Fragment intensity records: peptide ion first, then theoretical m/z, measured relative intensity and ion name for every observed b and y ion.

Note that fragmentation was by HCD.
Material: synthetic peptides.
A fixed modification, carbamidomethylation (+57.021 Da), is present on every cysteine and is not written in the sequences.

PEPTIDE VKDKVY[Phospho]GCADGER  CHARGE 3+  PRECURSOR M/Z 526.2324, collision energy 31
175.119|110 "y1"
228.171|50 "b2"
274.127|10 "y5 2+"
285.684|20 "b5 2+"
343.198|90 "b3"
354.142|70 "y6 2+"
361.183|510 "y3"
407.199|110 "b6 2+"
435.710|60 "b7 2+"
471.293|70 "b4"
476.210|480 "y4"
504.168|20 "y8 2+"
515.725|160 "b8 2+"
547.247|480 "y5"
551.244|60 "b9 2+"
553.702|50 "y9 2+"
570.361|80 "b5"
608.757|80 "b10 2+"
617.750|210 "y10 2+"
675.263|1000 "y11 2+"
707.278|120 "y6"
739.311|720 "y12 2+"
764.299|270 "y7"
813.391|20 "b6"
870.412|60 "b7"
1007.329|200 "y8"
1030.443|40 "b8"
1106.397|110 "y9"

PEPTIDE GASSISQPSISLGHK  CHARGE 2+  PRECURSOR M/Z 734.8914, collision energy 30
129.066|40 "b2"
147.113|30 "y1"
216.098|80 "b3"
284.172|50 "y2"
303.130|90 "b4"
341.193|90 "y3"
416.214|60 "b5"
419.743|20 "y8 2+"
454.277|40 "y4"
503.246|40 "b6"
527.288|20 "y10 2+"
541.309|130 "y5"
583.830|20 "y11 2+"
627.346|20 "y12 2+"
631.305|30 "b7"
654.393|20 "y6"
670.862|20 "y13 2+"
741.425|50 "y7"
838.478|1000 "y8"
966.537|80 "y9"
1053.569|620 "y10"
1166.653|70 "y11"
1253.685|20 "y12"

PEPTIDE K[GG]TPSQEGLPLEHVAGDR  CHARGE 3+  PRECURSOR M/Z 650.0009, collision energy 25
175.119|30 "y1"
327.670|40 "y6 2+"
344.193|220 "b2"
347.167|10 "y3"
393.193|20 "b6 2+"
418.204|60 "y4"
421.704|20 "b7 2+"
497.259|230 "y9 2+"
517.273|30 "y5"
582.312|40 "y11 2+"
646.833|30 "y12 2+"
654.332|50 "y6"
710.863|30 "y13 2+"
716.365|10 "b12 2+"
754.379|70 "y14 2+"
783.374|40 "y7"
785.379|10 "b6"
802.905|1000 "y15 2+"
842.400|50 "b7"
853.429|70 "y16 2+"
887.442|20 "b16 2+"
955.484|70 "b8"
993.511|240 "y9"
1163.617|30 "y11"
1292.659|20 "y12"

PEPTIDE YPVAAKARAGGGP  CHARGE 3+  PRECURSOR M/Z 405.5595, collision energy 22
116.071|70 "y1"
173.092|20 "y2"
261.123|40 "b2"
351.203|580 "b7 2+"
392.725|20 "y9 2+"
428.243|120 "y10 2+"
477.778|360 "y11 2+"
521.793|20 "b11 2+"
526.304|1000 "y12 2+"
550.304|150 "b12 2+"
585.310|40 "y7"
855.480|10 "y10"

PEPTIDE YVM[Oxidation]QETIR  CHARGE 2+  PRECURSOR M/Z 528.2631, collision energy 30
175.119|90 "y1"
263.139|270 "b2"
288.203|30 "y2"
389.251|130 "y3"
397.197|300 "y6 2+"
410.174|110 "b3"
446.731|170 "y7 2+"
518.293|190 "y4"
646.352|510 "y5"
793.387|1000 "y6"
892.456|120 "y7"

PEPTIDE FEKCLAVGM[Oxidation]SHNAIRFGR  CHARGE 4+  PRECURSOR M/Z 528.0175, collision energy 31
175.119|30 "y1"
277.118|120 "b2"
324.182|20 "y8 3+"
339.668|30 "b5 2+"
353.193|50 "y9 3+"
360.219|20 "y6 2+"
375.186|60 "b6 2+"
379.209|10 "y3"
402.205|100 "y10 3+"
405.213|10 "b3"
417.241|90 "y7 2+"
421.212|240 "y11 3+"
424.720|10 "b7 2+"
454.235|180 "y12 3+"
477.914|60 "y13 3+"
485.770|160 "y8 2+"
515.609|70 "y14 3+"
529.286|420 "y9 2+"
565.244|60 "b4"
568.952|80 "y15 3+"
602.804|170 "y10 2+"
611.651|250 "y16 3+"
631.315|1000 "y11 2+"
654.665|50 "y17 3+"
678.328|110 "b5"
680.849|350 "y12 2+"
716.367|290 "y13 2+"
749.365|250 "b6"
772.909|40 "y14 2+"
848.433|20 "b7"
852.925|110 "y15 2+"
905.455|30 "b8"

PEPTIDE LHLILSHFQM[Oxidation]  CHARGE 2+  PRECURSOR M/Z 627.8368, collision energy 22
166.053|412 "y1"
251.150|1000 "b2"
294.112|118 "y2"
364.234|506 "b3"
441.180|106 "y3"
477.318|177 "b4"
481.285|24 "b8 2+"
545.314|341 "b9 2+"
571.295|435 "y9 2+"
578.239|82 "y4"
590.402|129 "b5"
665.271|200 "y5"
677.434|47 "b6"
778.355|235 "y6"
814.493|59 "b7"
891.439|353 "y7"
961.562|82 "b8"
1004.523|682 "y8"
1089.620|141 "b9"